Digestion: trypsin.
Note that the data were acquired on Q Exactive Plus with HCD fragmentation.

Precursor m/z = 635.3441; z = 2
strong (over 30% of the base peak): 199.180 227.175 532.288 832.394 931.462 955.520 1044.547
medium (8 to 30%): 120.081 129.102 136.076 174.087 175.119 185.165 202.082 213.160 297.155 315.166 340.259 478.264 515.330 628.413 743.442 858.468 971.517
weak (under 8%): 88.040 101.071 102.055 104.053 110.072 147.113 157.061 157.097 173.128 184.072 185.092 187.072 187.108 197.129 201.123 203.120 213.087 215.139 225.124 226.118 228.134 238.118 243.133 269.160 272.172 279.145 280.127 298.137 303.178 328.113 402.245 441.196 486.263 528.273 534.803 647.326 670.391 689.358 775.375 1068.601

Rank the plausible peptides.
NSLPDDIIVQR (high)

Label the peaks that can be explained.
  88.040 Imm-D
  101.071 Imm-Q
  174.087 a_2
  175.119 y_1
  184.072 b_2-H2O
  202.082 b_2
  297.155 b_3-H2O
  298.137 b_3-NH3
  303.178 y_2
  315.166 b_3
  328.113 internal PDD
  402.245 y_3
  441.196 internal LPDD
  478.264 y_8²⁺
  515.330 y_4
  534.803 y_9²⁺
  628.413 y_5
  743.442 y_6
  858.468 y_7
  955.520 y_8
  1068.601 y_9